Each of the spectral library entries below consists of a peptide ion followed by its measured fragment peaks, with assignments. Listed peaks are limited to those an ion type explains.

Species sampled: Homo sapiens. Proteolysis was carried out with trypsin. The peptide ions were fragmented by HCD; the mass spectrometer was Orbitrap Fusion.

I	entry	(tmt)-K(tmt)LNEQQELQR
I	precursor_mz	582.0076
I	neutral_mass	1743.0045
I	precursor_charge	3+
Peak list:
158.092 = 0.15 (y1-NH3+)
175.119 = 1.00 (y1+)
230.170 = 0.63 (whole tag)
286.149 = 0.16 (y2-NH3+)
294.217 = 0.32 (b1++)
350.761 = 0.16 (b2++)
407.780 = 0.42 (b3++)
416.261 = 0.32 (y3+)
472.302 = 0.42 (b4++)
536.331 = 0.67 (b5++)
545.304 = 0.15 (y4+)
576.334 = 0.38 (prec-NH3+++)
600.359 = 0.53 (b6++)
664.882 = 0.73 (b7++)
673.367 = 0.21 (y5+)
721.421 = 0.18 (b8++)
785.444 = 0.23 (b9++)
930.453 = 0.16 (y7+)
1044.498 = 0.21 (y8+)
1157.587 = 0.28 (y9+)
Assignment confidence: almost certain, 99%

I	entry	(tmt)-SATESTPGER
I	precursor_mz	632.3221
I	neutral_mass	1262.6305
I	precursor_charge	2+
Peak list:
155.081 = 0.14 (internal-PG)
158.092 = 0.14 (y1-NH3+)
175.119 = 1.00 (y1+)
230.170 = 0.67 (whole tag)
284.125 = 0.21 (internal-PGE)
289.206 = 0.15 (a1+)
317.201 = 0.34 (b1+)
388.238 = 0.19 (b2+)
441.209 = 0.67 (y4-NH3+)
458.236 = 0.37 (y4+)
489.288 = 0.23 (b3+)
590.329 = 0.10 (a4+)
618.328 = 0.45 (b4+)
623.318 = 0.22 (prec-H2O++)
646.314 = 0.32 (y6+)
687.355 = 0.18 (b5-H2O+)
705.357 = 0.40 (b5+)
775.352 = 0.12 (y7+)
778.411 = 0.29 (a6+)
788.396 = 0.21 (b6-H2O+)
806.406 = 0.43 (b6+)
876.402 = 0.18 (y8+)
947.446 = 0.18 (y9+)
960.479 = 0.10 (b8+)
Assignment confidence: almost certain, 99%

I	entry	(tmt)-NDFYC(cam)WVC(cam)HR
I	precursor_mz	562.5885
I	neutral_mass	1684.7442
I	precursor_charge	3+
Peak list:
120.080 = 0.79 (immonium F)
133.043 = 0.38 (immonium C(cam))
136.075 = 1.00 (immonium Y)
158.092 = 0.07 (y1-NH3+)
159.091 = 0.58 (immonium W)
175.118 = 0.38 (y1+)
230.170 = 0.49 (whole tag)
295.150 = 0.10 (y2-NH3+)
298.096 = 0.11 (internal-C(cam)H)
312.177 = 0.11 (y2+)
344.212 = 0.10 (b1+)
455.182 = 0.08 (y3-NH3+)
459.239 = 0.98 (b2+)
472.207 = 0.30 (y3+)
571.275 = 0.29 (y4+)
578.310 = 0.13 (a3+)
606.307 = 0.59 (b3+)
741.374 = 0.13 (a4+)
757.353 = 0.23 (y5+)
769.369 = 0.24 (b4+)
901.401 = 0.09 (a5+)
917.383 = 0.15 (y6+)
929.397 = 0.11 (b5+)
Assignment confidence: almost certain, 99%

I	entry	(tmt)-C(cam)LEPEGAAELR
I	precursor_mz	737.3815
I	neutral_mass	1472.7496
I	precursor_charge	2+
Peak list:
175.118 = 0.29 (y1+)
230.170 = 1.00 (whole tag)
288.202 = 0.29 (y2+)
362.205 = 0.11 (a1+)
390.201 = 0.22 (b1+)
503.283 = 0.11 (b2+)
616.339 = 0.16 (y6+)
632.325 = 0.36 (b3+)
842.434 = 0.33 (y8+)
1084.554 = 0.09 (y10+)
Assignment confidence: almost certain, 99%

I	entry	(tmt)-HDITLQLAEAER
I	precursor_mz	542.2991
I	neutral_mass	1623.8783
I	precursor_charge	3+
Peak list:
158.092 = 0.10 (y1-NH3+)
175.118 = 0.39 (y1+)
185.129 = 0.08 (internal-LA)
201.086 = 0.18 (internal-AE)
230.169 = 0.38 (whole tag)
241.631 = 0.36 (b2++)
272.125 = 0.09 (internal-AEA)
339.691 = 0.44 (b4-H2O++)
348.697 = 0.21 (b4++)
367.229 = 0.22 (b1+)
375.198 = 0.33 (y3+)
482.255 = 1.00 (b2+)
504.238 = 0.25 (y4+)
567.341 = 0.09 (a3+)
575.275 = 0.53 (y5+)
595.338 = 0.38 (b3+)
652.369 = 0.18 (b10-H2O++)
678.377 = 0.41 (b4-H2O+)
688.360 = 0.56 (y6+)
696.385 = 0.47 (b4+)
799.393 = 0.24 (y7-NH3+)
809.473 = 0.16 (b5+)
816.415 = 0.32 (y7+)
1030.559 = 0.08 (y9+)
Assignment confidence: almost certain, 99%

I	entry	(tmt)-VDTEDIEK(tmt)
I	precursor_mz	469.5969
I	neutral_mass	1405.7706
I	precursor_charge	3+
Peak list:
230.170 = 0.38 (whole tag)
244.157 = 0.09 (y2-H2O++)
301.243 = 0.08 (a1+)
329.237 = 0.13 (b1+)
376.274 = 0.75 (y1+)
444.264 = 0.38 (b2+)
487.305 = 0.20 (y2-H2O+)
505.317 = 1.00 (y2+)
517.319 = 0.05 (a3+)
527.301 = 0.14 (b3-H2O+)
545.311 = 0.27 (b3+)
618.397 = 0.12 (y3+)
646.360 = 0.08 (a4+)
674.354 = 0.23 (b4+)
733.428 = 0.07 (y4+)
771.368 = 0.04 (b5-H2O+)
789.380 = 0.84 (b5+)
Assignment confidence: almost certain, 99%